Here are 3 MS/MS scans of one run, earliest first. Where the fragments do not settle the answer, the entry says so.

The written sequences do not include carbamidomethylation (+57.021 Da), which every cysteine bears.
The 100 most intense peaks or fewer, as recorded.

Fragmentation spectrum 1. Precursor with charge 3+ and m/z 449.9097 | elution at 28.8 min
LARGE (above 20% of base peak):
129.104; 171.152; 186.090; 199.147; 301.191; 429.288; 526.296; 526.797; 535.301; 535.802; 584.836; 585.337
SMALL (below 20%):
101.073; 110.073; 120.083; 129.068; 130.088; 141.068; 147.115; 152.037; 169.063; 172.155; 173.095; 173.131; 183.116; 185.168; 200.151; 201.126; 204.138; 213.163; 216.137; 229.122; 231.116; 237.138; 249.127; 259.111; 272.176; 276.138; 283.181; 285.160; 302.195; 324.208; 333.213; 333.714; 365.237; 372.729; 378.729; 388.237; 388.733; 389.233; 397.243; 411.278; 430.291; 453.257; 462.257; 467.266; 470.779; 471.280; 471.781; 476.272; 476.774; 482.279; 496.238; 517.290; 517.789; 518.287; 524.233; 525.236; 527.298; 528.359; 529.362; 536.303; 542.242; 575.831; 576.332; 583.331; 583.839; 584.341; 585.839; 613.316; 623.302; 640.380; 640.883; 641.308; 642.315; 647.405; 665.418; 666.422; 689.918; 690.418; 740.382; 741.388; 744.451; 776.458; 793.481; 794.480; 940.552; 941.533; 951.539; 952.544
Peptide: VSTLM(ox)GDKVEPR
Assignment confidence: possible, 40%
Precursor neutral mass: 1346.707 Da
Fragment ions: y2 at 272.176; y4-H2O at 482.279

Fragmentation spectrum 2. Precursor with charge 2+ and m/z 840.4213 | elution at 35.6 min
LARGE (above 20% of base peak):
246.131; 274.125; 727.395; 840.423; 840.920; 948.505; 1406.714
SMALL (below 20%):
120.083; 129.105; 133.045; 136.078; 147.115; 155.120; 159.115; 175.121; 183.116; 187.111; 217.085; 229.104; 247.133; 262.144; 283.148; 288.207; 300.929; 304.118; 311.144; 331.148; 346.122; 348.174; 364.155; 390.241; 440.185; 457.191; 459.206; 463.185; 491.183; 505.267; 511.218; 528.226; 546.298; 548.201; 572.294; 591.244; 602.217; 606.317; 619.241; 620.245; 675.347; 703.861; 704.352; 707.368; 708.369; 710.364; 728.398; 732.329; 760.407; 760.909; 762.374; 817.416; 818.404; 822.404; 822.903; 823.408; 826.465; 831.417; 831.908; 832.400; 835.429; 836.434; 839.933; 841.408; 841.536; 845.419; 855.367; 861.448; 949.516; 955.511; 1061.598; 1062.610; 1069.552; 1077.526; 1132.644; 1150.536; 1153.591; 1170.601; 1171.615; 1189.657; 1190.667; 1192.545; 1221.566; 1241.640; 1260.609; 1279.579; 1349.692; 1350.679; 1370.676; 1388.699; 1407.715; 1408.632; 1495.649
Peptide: CIGCGAIIQTTDKDK
Assignment confidence: confident, 99%
PTMs: only the fixed ones
Chemical formula: C68H118N20O25S2
Calculated monoisotopic mass: 1678.8018 Da
Taxon: Carnobacterium divergens
Precursor neutral mass: 1678.828 Da
Fragment ions: y1 at 147.115; y2 at 262.144; y3 at 390.241; y4 at 505.267; y5 at 606.317; y6 at 707.368; y7 at 835.429; y8 at 948.505; y9 at 1061.598; y10 at 1132.644; y11 at 1189.657; y12 at 1349.692; y12^2 at 675.347; y13 at 1406.714; y13^2 at 703.861; y14^2 at 760.407; b2 at 274.125; b3 at 331.148; b4 at 491.183; b5 at 548.201; b6 at 619.241; b7 at 732.329; b8 at 845.419; y1-H2O at 129.105; y7-H2O at 817.416; y7-NH3 at 818.404; y13-H2O at 1388.699; a1 at 133.045; a2 at 246.131; a4 at 463.185; a6 at 591.244; parent-H2O^2 at 831.417; parent-NH3^2 at 831.908; parent^2 at 840.423; int. TD at 217.085; int. GCGA at 346.122; a2+i at 247.133; b6+i at 620.245; y6+i at 708.369; y14^2+i at 760.909; y7+i at 836.434; parent^2+i at 840.920; y8+i at 949.516; y9+i at 1062.610; y11+i at 1190.667; y13+i at 1407.715
Likely co-fragmented peptide: SVSESDESVSEEELR (2+, m/z 841.39): y1 at 175.121; b2 at 187.111; y2 at 288.207; y4 at 546.298; y6 at 762.374; y7 at 861.448; y9 at 1077.526; y10 at 1192.545; y11 at 1279.579; y12 at 1408.632

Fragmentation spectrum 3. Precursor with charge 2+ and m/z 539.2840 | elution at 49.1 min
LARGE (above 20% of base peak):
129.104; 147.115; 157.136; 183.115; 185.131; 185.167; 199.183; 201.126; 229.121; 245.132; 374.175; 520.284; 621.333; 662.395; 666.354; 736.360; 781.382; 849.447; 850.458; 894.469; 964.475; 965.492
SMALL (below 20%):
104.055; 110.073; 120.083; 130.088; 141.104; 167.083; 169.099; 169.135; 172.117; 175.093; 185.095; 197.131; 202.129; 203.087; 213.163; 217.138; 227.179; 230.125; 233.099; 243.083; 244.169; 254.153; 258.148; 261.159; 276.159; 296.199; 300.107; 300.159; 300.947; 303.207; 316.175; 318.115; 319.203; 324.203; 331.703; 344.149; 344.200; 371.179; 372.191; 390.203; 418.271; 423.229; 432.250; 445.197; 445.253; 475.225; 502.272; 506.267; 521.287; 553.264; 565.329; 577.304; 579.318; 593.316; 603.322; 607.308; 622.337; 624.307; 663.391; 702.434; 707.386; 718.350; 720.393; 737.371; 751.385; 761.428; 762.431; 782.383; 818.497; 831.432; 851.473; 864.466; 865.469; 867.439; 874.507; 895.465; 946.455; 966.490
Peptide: IDLDTPFEK
Assignment confidence: confident, 99%
PTMs: none
Chemical formula: C49H76N10O17
Calculated monoisotopic mass: 1076.5390 Da
Taxon: Carnobacterium divergens
Precursor neutral mass: 1076.553 Da
Fragment ions: y1 at 147.115; y2 at 276.159; y3 at 423.229; y4 at 520.284; y5 at 621.333; y6 at 736.360; y7 at 849.447; y8 at 964.475; b2 at 229.121; y1-H2O at 129.104; y1-NH3 at 130.088; y2-H2O at 258.148; y4-H2O at 502.272; y5-H2O at 603.322; y6-H2O at 718.350; y7-H2O at 831.432; y8-H2O at 946.455; a2 at 201.126; int. DLD at 344.149; int. PFE at 374.175; int. DLDT at 445.197; int. TPFE at 475.225; Imm-F at 120.083; a2+i at 202.129; b2+i at 230.125; y4+i at 521.287; y5+i at 622.337
Likely co-fragmented peptide: LALDSFEGVK (2+, m/z 539.80): b2 at 185.131; y3 at 303.207; y4 at 432.250; y5 at 579.318; y6 at 666.354; y7 at 781.382; y8 at 894.469

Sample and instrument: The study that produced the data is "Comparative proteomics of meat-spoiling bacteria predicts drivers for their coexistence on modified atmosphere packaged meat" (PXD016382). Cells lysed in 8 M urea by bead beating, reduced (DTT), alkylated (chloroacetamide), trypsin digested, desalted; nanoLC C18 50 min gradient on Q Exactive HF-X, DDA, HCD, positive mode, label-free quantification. Peptides were generated by digestion with trypsin. Setup: Q Exactive HF-X, HCD.